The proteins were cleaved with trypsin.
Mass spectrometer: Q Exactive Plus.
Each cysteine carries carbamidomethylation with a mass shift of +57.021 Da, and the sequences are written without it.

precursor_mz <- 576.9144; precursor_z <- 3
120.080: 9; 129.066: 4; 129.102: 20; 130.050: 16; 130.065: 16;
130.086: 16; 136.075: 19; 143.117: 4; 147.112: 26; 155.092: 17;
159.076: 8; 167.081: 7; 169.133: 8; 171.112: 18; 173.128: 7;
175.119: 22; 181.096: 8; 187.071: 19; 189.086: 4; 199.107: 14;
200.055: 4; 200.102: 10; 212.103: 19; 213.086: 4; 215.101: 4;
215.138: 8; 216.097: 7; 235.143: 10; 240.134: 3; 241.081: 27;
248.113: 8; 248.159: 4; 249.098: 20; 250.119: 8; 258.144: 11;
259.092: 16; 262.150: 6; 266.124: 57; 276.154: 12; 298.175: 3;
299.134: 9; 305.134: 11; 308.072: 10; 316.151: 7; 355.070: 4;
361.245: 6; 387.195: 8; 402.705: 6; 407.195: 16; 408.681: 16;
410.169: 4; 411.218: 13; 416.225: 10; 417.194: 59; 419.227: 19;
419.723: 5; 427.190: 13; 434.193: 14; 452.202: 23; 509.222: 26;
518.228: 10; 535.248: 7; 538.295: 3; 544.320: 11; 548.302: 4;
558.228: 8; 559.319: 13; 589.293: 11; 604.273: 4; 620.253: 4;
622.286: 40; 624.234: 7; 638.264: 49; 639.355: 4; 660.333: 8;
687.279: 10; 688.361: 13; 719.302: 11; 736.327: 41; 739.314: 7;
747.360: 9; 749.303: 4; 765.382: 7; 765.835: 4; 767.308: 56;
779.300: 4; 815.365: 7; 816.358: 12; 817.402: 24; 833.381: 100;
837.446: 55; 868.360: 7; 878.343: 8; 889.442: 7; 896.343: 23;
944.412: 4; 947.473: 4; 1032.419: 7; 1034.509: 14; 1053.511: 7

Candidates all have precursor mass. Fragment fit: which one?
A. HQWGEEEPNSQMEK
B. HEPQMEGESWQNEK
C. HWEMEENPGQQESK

Which one? A, HQWGEEEPNSQMEK. How many b and y ions match? 14 for A, 2 for B and 2 for C.

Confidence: very strong, 99%
Marked peaks:
147.112	y1 +K
276.154	y2 +E
407.195	y3 +M
535.248	y4 +Q
622.286	y5 +S
736.327	y6 +N
833.381	y7 +P
417.194	y7++
266.124	b2 +HQ
452.202	b3 +W
509.222	b4 +G
638.264	b5 +E
767.308	b6 +E
896.343	b7 +E
129.102	y1-H2O
130.086	y1-NH3
258.144	y2-H2O
518.228	y4-NH3
604.273	y5-H2O
719.302	y6-NH3
815.365	y7-H2O
816.358	y7-NH3
408.681	y7-NH3++
944.412	y8-H2O
248.113	b2-H2O
249.098	b2-NH3
434.193	b3-H2O
620.253	b5-H2O
749.303	b6-H2O
878.343	b7-H2O
739.314	a6
868.360	a7
159.076	internal GE-CO
187.071	internal GE
212.103	internal PN
216.097	internal SQ
241.081	internal EE-H2O
259.092	internal EE
299.134	internal PNS
427.190	internal PNSQ
558.228	internal PNSQM
Likely interfering peptide: TPVASTHSISSATTPDR, 3+, precursor 576.62. Ions: y1 175.119, b2 199.107, b3 298.175, y3 387.195, y5 589.293, y6 660.333, y7 747.360, y9 947.473, y10 1034.509